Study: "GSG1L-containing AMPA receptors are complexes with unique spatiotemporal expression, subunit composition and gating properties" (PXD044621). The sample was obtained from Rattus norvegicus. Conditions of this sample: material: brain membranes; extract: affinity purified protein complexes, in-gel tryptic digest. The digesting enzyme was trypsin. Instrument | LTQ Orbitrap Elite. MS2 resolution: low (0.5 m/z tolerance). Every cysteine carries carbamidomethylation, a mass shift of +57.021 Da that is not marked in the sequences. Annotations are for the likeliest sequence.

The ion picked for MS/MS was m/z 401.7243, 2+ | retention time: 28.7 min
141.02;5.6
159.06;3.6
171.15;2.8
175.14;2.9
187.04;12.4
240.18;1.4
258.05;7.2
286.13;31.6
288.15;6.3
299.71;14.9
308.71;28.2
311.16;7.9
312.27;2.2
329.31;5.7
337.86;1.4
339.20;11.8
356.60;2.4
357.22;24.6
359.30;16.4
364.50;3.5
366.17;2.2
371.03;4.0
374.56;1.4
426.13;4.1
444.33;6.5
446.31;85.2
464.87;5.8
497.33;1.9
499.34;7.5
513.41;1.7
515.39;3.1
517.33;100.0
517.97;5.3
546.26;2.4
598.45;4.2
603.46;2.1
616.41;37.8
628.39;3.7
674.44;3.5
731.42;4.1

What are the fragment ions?
* 175.14 = y1
* 288.15 = y2
* 359.30 = y3
* 446.31 = y4
* 517.33 = y5
* 616.41 = y6
* 308.71 = y6++
* 731.42 = y7
* 187.04 = b2
* 286.13 = b3
* 357.22 = b4
* 444.33 = b5
* 515.39 = b6
* 628.39 = b7
* 499.34 = y5-H2O
* 598.45 = y6-H2O
* 299.71 = y6-H2O++
* 339.20 = b4-H2O
* 497.33 = b6-H2O
* 159.06 = a2

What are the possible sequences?
  ADVASALR (prob. 99%)

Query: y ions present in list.
y1, y2, y3, y4, y5, y6 and y7.